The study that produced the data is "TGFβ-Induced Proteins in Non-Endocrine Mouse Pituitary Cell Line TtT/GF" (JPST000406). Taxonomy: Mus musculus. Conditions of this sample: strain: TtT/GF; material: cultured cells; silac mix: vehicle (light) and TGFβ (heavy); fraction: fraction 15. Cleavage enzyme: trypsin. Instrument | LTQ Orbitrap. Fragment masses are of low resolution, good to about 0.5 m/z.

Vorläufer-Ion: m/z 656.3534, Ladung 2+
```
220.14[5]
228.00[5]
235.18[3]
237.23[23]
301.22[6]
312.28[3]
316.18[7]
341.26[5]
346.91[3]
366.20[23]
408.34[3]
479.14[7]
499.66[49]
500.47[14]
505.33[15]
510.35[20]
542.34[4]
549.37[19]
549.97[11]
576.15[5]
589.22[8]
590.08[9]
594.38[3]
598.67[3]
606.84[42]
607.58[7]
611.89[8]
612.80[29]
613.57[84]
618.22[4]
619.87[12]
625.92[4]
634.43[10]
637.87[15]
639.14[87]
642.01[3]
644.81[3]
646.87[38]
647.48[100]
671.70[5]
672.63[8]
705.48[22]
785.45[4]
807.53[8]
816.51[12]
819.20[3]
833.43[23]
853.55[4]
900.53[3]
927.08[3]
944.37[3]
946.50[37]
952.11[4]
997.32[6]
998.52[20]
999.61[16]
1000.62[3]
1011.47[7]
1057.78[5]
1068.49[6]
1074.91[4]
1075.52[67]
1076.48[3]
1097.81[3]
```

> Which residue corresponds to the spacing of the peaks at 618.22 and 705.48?
That is a gap of 87.26, so it matches serine (S) (residue mass 87.03).

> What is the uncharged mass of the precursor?
1310.692 Da, which is the difference m/z − 1.00728 multiplied by 2.

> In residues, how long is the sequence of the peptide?
12 residues in total.

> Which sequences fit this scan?
VHELQSLGFGPK (0.99)

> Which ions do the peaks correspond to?
b2 = 237.23 | y3 = 301.22 | b3 = 366.20 | b4 = 479.14 | y5 = 505.33 | b5-H2O = 589.22 | y11++ = 606.84 | y6 = 618.22 | prec-H2O++ = 647.48 | y7 = 705.48 | b7 = 807.53 | y8-NH3 = 816.51 | y8 = 833.43 | y9 = 946.50 | b9 = 1011.47 | b10 = 1068.49 | y10 = 1075.52 | y10 isotope = 1076.48

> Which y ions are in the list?
y3, y5, y6, y7, y8, y9, y10 and y11.

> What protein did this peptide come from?
E3 ubiquitin-protein ligase RNF31 (Rnf31, Q924T7), residues 574 to 585 (not unique: other genes encoding it, 1).

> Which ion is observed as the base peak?
Peak at m/z 647.48, assigned prec-H2O++: the whole peptide after loss of water.